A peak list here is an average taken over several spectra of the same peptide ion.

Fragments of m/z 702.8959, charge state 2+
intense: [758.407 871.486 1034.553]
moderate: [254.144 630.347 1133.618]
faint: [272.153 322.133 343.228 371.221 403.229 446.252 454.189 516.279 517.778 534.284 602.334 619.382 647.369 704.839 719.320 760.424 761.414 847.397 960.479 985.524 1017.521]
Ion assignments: 403.229: y3 +DIR, 630.347: y5 +NL, 758.407: y6 +Q, 871.486: y7 +I, 1034.553: y8 +Y, 517.778: y8 2+, 1133.618: y9 +V, 272.153: b3 +GTL, 371.221: b4 +V, 534.284: b5 +Y, 647.369: b6 +I, 1017.521: y8-NH3, 254.144: b3-H2O, 516.279: b5-H2O, 985.524: b9-NH3, 343.228: a4
Call: GTLVYIQNLDIR
Confidence: 99%
Competing matches: none found
PTMs: none
Calculated monoisotopic mass: 1403.7773 Da
Matched intensity: 88%
Cleavages seen: 6 of 11
Residues whose order the peaks leave open: G1-L3, N8-L9, D10-R12

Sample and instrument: The specimen is from Zea mays. MS2 fragmentation method: CID.